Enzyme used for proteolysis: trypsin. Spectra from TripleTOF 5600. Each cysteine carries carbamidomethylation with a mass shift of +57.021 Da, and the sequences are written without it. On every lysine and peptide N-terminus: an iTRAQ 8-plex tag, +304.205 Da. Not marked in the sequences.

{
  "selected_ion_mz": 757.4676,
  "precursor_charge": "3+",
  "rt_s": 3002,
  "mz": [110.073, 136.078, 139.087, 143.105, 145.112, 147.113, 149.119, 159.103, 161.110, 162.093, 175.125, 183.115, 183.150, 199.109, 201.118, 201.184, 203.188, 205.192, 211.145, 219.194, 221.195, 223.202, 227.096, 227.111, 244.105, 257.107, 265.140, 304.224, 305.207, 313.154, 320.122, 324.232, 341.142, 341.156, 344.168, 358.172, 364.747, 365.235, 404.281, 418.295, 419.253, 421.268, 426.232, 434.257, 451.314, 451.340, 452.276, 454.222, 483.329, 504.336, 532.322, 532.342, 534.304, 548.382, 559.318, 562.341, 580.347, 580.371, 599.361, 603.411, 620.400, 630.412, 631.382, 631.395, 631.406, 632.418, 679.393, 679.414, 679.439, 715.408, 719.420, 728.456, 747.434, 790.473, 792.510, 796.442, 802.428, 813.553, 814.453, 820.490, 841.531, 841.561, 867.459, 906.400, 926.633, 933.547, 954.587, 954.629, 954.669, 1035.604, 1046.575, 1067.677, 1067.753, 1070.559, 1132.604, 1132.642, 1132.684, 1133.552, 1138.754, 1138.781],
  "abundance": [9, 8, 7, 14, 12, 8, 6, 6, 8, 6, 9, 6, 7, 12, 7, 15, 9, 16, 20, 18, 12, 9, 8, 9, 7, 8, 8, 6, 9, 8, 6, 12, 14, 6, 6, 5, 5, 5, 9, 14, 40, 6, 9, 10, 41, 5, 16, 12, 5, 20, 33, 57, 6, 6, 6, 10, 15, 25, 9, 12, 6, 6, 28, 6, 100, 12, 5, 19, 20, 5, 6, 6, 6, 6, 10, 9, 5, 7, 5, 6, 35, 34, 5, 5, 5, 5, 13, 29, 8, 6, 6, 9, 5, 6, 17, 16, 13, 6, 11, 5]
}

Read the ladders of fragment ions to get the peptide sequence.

The precursor at m/z 757.4676 with charge 3+ has a neutral mass of 2269.381 Da.

Here is the y series, read from the C-terminus and starting from water plus a proton (19.018):
y1 451.314: +432.296 = K(+304.21)
y2 580.371: +129.057 = E
y3 679.439: +99.068 = V
y4 792.510: +113.071 = L/I
y6 1035.604: +243.094 = a gap consistent with D + Q, or E + N, or G + W
y7 1132.642: +97.038 = P
Gap from the last y ion to MH+: 1137.75 = a gap that this step does not resolve

b ladder (N-terminus first), start = proton (1.007):
b1 419.253: +418.246 = N with the terminal +304.21
b2 532.342: +113.089 = L/I
b3 631.406: +99.064 = V
b4 728.456: +97.050 = P
b5 841.531: +113.075 = L/I
b6 954.629: +113.098 = L/I
b8 1138.754: +184.125 = a gap consistent with A + L/I

Partial sequence: NLVPLL{184.125}P{243.094}LVEK. Read L as L or I.

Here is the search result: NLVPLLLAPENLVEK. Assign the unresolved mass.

Gap 184.125 -> LA (184.121)
Gap 243.094 -> EN (243.086)
Whole peptide: calculated 2269.387 Da, measured 2269.381.

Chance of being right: 99%
Peak labels:
341.142 → PEN internal
419.253 → b1
451.314 → y1
504.336 → a2
532.342 → b2
562.341 → y2-18
580.371 → y2
603.411 → a3
631.406 → b3
679.439 → y3
728.456 → b4
792.510 → y4
813.553 → a5
820.490 → y12^2+
841.531 → b5
926.633 → a6
954.629 → b6
1035.604 → y6
1132.642 → y7
1138.754 → b8